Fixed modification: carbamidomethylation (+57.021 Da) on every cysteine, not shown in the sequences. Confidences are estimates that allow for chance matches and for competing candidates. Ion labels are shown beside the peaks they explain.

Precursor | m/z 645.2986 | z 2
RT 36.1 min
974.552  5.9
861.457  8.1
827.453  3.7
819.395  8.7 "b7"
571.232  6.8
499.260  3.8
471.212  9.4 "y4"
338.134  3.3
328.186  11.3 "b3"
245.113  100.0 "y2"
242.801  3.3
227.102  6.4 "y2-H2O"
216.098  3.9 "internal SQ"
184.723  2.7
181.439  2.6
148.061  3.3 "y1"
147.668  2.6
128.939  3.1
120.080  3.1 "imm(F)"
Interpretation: VDLFSQEPEPE
Certainty: 85%
Elemental formula: C57H84N12O22; Monoisotopic mass: 1288.5823 Da; Error: +0.3 ppm; Intensity explained: 76%; Bond coverage: 4 of 10; Protein match: MerR family regulatory protein (FEAC_03430, A0A0D8FXU3); Position in protein: 73-83; Organism: Ferrimicrobium acidiphilum; Peptide ends: one end was not made by the enzyme; Order taken from the database: V1-L3, F4-E7, P8-E9

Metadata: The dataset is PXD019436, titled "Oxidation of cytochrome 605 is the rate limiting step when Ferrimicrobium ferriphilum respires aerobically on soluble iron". The biological material was derived from Ferrimicrobium acidiphilum DSM 19497. Sample details: strain: DSM 19497; material: cells. Proteolytic enzyme: trypsin. The instrument was Orbitrap Fusion, and the fragmentation method was HCD.